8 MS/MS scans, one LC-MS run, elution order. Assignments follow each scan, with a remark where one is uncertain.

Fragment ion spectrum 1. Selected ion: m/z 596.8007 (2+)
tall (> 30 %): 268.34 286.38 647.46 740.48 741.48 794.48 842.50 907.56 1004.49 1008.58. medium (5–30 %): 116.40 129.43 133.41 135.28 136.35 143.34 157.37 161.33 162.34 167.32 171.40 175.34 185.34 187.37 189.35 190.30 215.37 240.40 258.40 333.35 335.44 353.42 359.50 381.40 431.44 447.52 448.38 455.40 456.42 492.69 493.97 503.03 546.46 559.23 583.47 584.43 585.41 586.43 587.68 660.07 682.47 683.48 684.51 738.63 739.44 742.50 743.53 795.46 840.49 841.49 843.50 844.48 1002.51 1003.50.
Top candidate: [Acetyl]-AATLFTDQQR (probable, 85%) / something unlisted (unlikely, 15%)
PTMs: acetylation on the N-terminus | Error: -1.3 ppm | Share of listed intensity explained: 34% | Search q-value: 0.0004 | Precursor neutral mass: 1191.587 Da
Ions assigned: 157.37 (a2 or y1-H2O), 167.32 (b2-H2O), 175.34 (y1), 185.34 (b2), 258.40 (a3), 268.34 (b3-H2O), 286.38 (b3), 381.40 (b4-H2O), 431.44 (y3), 546.46 (y4 or b5), 647.46 (y5), 794.48 (y6), 795.46 (y6 iso1), 907.56 (y7), 1008.58 (y8)

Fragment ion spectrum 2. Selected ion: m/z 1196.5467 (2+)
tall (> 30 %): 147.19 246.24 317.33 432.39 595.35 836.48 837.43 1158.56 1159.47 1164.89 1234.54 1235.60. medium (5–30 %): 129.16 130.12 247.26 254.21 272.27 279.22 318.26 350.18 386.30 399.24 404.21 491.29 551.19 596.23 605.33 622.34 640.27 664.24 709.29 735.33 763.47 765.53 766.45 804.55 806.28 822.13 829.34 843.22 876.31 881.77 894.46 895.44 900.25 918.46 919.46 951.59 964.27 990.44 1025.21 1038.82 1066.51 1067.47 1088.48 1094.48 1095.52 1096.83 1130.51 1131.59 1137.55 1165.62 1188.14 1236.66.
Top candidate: LSANW[Dioxidation]M[Oxidation]AAAGHPGEDAGLYDAVK (probable, 85%) / something unlisted (unlikely, 15%)
PTMs: dioxidation on W5 and oxidation on M6 | Error: -0.5 ppm | Share of listed intensity explained: 49% | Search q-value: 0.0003 | Precursor neutral mass: 2391.079 Da
Ions assigned: 129.16 (y1-H2O), 130.12 (y1-NH3), 147.19 (y1), 246.24 (y2), 254.21 (b3-H2O), 272.27 (b3), 317.33 (y3), 386.30 (b4), 432.39 (y4), 595.35 (y5), 596.23 (y5 iso1), 765.53 (y7), 766.45 (y7 iso1), 836.48 (y8), 837.43 (y8 iso1), 951.59 (y9), 1096.83 (y21 2+), 1137.55 (y11), 1158.56 (b11), 1234.54 (y12), 1235.60 (y12 iso1)

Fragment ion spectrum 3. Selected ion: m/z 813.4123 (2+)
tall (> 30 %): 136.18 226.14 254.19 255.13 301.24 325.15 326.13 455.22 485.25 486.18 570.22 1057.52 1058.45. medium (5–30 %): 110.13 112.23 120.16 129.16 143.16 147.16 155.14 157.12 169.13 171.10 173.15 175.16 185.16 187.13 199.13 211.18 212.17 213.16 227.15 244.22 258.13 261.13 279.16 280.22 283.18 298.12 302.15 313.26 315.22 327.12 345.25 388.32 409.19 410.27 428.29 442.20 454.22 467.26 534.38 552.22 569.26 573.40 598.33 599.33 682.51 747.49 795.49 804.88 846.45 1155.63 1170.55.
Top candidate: [Delta:H(2)C(2)]-INAEDPNTFLPSPGK (probable, 90%)
PTMs: an acetaldehyde adduct on the N-terminus | Error: +0.2 ppm | Share of listed intensity explained: 41% | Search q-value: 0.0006 | Precursor neutral mass: 1624.810 Da
Ions assigned: 120.16 (immonium F), 129.16 (y1-H2O), 147.16 (y1), 187.13 (y2-NH3), 226.14 (a2), 254.19 (b2), 283.18 (y3-H2O), 301.24 (y3), 325.15 (b3), 388.32 (y4), 454.22 (b4), 467.26 (y5-H2O), 485.25 (y5), 552.22 (b5-NH3), 569.26 (b5), 598.33 (y6), 846.45 (y8), 1057.52 (y10)

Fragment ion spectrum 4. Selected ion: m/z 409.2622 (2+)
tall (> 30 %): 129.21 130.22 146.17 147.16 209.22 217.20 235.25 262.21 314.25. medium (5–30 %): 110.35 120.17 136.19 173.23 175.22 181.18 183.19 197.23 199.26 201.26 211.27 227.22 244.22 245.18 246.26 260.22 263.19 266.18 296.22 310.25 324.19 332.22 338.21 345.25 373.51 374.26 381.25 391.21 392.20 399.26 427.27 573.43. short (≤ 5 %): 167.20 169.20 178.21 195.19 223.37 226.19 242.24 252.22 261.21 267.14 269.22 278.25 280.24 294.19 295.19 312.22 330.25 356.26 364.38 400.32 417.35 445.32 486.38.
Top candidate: [Delta:H(2)C(2)]-AFSILLK (likely, 80%) / [Delta:H(2)C(2)]-AFSLILK (unlikely, 10%)
These differ only by I and L, which have the same mass.
Precursor neutral mass: 816.510 Da
Ions assigned (top candidate): 120.17 (immonium F), 129.21 (y1-H2O), 147.16 (y1), 217.20 (a2), 227.22 (b2-H2O), 242.24 (y2-H2O), 245.18 (b2), 260.22 (y2), 314.25 (b3-H2O), 332.22 (b3), 356.26 (y3-NH3), 427.27 (b4-H2O), 445.32 (b4), 486.38 (y4), 573.43 (y5)

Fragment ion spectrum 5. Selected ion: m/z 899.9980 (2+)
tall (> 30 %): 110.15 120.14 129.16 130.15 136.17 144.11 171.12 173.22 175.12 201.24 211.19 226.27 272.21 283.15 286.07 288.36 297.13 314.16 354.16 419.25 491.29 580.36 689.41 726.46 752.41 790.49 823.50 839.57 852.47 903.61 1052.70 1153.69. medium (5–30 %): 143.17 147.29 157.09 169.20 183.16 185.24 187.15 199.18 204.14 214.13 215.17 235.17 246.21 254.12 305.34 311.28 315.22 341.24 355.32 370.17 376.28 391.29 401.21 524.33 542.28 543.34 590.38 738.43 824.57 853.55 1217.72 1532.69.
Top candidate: SIAFYTNVLGM[Oxidation]K[Carbamidomethyl]LLR (likely, 70%) / something unlisted (unlikely, 30%)
Precursor neutral mass: 1797.981 Da
Ions assigned: 120.14 (immonium F), 136.17 (immonium Y), 157.09 (y1-H2O), 173.22 (a2), 175.12 (y1), 183.16 (b2-H2O), 201.24 (b2), 254.12 (b3-H2O), 272.21 (b3), 288.36 (y2), 391.29 (a4), 401.21 (b4-H2O or y3), 419.25 (b4), 790.49 (y6), 903.61 (y7), 1217.72 (y10)

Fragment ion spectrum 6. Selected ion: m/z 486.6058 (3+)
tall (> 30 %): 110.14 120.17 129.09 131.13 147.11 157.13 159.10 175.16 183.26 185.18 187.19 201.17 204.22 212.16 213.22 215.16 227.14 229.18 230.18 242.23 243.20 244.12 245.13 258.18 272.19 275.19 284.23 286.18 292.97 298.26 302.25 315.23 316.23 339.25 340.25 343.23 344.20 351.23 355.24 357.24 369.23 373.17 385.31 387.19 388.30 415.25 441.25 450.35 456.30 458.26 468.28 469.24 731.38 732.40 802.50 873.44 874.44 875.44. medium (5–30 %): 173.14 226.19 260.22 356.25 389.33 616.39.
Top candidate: ASAIIQAADEVLAGK at M+1 (confident, 99%)
PTMs: none | Share of listed intensity explained: 26% | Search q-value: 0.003 | Precursor neutral mass: 1456.796 Da (M+1 peak)
Ions assigned: 129.09 (y1-H2O), 131.13 (a2), 147.11 (y1), 159.10 (b2), 204.22 (y2), 275.19 (y3), 343.23 (b4), 388.30 (y4), 389.33 (y4 iso1), 456.30 (b5), 616.39 (y6), 731.38 (y7), 732.40 (y7 iso1), 802.50 (y8), 873.44 (y9)

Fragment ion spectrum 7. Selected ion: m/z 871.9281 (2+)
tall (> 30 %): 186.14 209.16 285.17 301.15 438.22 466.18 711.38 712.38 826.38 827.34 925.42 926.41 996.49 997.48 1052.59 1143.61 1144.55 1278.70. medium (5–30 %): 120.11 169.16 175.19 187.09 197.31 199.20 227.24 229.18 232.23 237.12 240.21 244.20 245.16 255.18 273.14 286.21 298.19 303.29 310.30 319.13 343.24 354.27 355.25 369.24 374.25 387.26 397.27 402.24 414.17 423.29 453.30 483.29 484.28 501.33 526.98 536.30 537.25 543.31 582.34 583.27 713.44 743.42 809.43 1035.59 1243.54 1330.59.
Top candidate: ANVESVFAVN[Deamidated]GFGFAGR (probable, 90%)
PTMs: deamidation on N10 | Error: -0.4 ppm | Share of listed intensity explained: 32% | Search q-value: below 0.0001 | Precursor neutral mass: 1741.842 Da
Ions assigned: 120.11 (immonium F), 169.16 (b2-NH3), 175.19 (y1), 186.14 (b2), 232.23 (y2), 285.17 (b3), 303.29 (y3), 397.27 (b4-NH3), 414.17 (b4), 483.29 (b5-H2O), 484.28 (b5-NH3), 501.33 (b5), 582.34 (b6-H2O), 711.38 (y7), 826.38 (y8), 925.42 (y9), 996.49 (y10), 1143.61 (y11)

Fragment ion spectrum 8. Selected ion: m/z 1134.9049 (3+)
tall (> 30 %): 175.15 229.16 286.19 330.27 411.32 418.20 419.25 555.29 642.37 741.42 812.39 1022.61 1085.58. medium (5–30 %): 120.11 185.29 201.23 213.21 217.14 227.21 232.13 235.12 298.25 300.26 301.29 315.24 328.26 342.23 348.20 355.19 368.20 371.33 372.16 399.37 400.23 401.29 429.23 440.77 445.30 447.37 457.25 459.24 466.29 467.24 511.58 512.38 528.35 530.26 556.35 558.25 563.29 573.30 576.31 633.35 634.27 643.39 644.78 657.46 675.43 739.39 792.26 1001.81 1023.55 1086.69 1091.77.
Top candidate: FSLVEVTQSPSLLLQGM[Oxidation]VGSQM[Dioxidation]PIAVSHGEGR (unlikely, 30%) / something unlisted (likely, 70%)
Precursor neutral mass: 3401.693 Da
Ions assigned: 120.11 (immonium F), 175.15 (y1), 217.14 (b2-H2O), 232.13 (y2), 235.12 (b2), 330.27 (b3-H2O), 348.20 (b3), 371.33 (y7 2+), 418.20 (y4), 419.25 (a4), 429.23 (b4-H2O), 447.37 (b4), 555.29 (y5), 556.35 (y5 iso1), 576.31 (b5), 642.37 (y6), 643.39 (y6 iso1), 657.46 (y12 2+ or b6-H2O), 675.43 (b6), 741.42 (y7), 812.39 (y8), 1001.81 (y19 2+ or b19 2+), 1022.61 (y10), 1023.55 (y10 iso1)

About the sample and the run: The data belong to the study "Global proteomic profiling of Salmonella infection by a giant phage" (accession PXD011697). Recorded for this sample: organism: Salmonella enterica serovar Typhimurium; material: cells; medium: M9CA medium with glucose. Digestion protease: trypsin. Acquisition was done on Orbitrap Fusion Lumos. Low-resolution MS/MS; allow 0.5 m/z on fragment masses.